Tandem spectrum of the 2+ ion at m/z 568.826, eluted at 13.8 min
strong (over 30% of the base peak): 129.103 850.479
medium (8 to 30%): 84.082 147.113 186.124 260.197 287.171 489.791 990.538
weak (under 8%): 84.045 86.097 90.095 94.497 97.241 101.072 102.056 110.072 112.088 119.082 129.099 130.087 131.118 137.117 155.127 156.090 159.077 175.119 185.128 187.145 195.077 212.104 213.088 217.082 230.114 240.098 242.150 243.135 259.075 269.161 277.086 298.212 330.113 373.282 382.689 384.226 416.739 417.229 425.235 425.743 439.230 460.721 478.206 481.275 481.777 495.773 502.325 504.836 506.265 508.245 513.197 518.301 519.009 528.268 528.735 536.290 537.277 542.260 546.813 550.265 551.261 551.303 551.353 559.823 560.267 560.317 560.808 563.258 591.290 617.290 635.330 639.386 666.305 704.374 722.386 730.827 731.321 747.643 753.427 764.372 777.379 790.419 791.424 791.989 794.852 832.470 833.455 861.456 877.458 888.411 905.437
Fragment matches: y1-H2O 129.103; y7 850.479; y1 147.113; GK internal 186.124; Imm-K-NH3 84.082; b3 287.171; b9 990.538; y8++ 489.791; y2 260.197; b8++ 439.230; Imm-L/I 86.097; PNHELL internal 704.374; y1-NH3 130.087; prec-NH3++ 560.317; y9++ 518.301; b8 877.458; prec-H2O++ 559.823; b9++ 495.773; Imm-E-H2O 84.045; y7-NH3 833.455; b2 159.077; y7++ 425.743; b7++ 382.689; b3-H2O 269.161; PNHEL internal 591.290; Imm-H 110.072; PNHE internal 478.206; y3 373.282; Imm-E 102.056; b7 764.372; y7-H2O 832.470; y4 502.325; y5 639.386; y7-H2O++ 416.739; y6 753.427; PN internal 212.104; b6 635.330; b4 384.226; y8-NH3++ 481.275; EL internal 243.135; y7-NH3++ 417.229
Best match: TGKPNHELLK
Match confidence: high, 99%
Elemental formula: C50H85N15O15; Theoretical neutral mass: 1135.6350 Da; Explained intensity: 73%; Protein match: Serine/threonine-protein phosphatase 2B catalytic subunit 2 (Pp2B-14D, Q27889); Protein positions: 104-113; Measured neutral mass: 1135.637 Da; Residues whose order the peaks leave open: none

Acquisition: The origin of the sample is Drosophila melanogaster. Experimental condition: strain: S2R+; material: cells; silac mix: Hakai knockdown (heavy) vs lacZ control knockdown (light), forward. Digestion: trypsin. The peptide ions were fragmented by HCD; the mass spectrometer was Q Exactive Plus.